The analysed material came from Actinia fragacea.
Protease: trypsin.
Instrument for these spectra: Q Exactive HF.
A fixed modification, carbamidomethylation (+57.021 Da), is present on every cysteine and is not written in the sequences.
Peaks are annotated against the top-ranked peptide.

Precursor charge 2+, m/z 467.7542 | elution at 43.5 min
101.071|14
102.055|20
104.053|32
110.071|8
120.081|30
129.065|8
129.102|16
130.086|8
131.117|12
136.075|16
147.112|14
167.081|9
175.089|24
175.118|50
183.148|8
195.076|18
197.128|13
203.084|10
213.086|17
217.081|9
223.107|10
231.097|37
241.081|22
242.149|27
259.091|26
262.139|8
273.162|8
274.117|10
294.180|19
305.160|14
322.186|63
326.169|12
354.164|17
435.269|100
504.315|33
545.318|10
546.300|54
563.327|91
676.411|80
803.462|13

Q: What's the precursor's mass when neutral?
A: Take the m/z, subtract 1.00728, multiply what remains by 2, and you get 933.494 Da.

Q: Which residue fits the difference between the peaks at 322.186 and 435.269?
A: The distance between the peaks is 113.083, which fits the residue mass of leucine or isoleucine (L/I), 113.084.

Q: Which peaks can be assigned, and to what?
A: 175.118 y_1 +R, 322.186 y_2 +F, 435.269 y_3 +L, 563.327 y_4 +Q, 676.411 y_5 +L, 259.091 b_2 +EE, 305.160 y_2-NH3, 545.318 y_4-H2O, 546.300 y_4-NH3, 241.081 b_2-H2O, 354.164 b_3-H2O, 102.055 a_1, 231.097 a_2, 242.149 int(LQ), 101.071 Imm-Q, 120.081 Imm-F

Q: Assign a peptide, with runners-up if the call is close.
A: {"EELQLFR": 0.99}

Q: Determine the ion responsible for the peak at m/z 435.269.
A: Assignment for m/z 435.269: y_3, i.e. the last 3 residues (LFR), charge 1+.

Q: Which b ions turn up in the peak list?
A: b2.

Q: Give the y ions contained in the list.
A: y1, y2, y3, y4 and y5.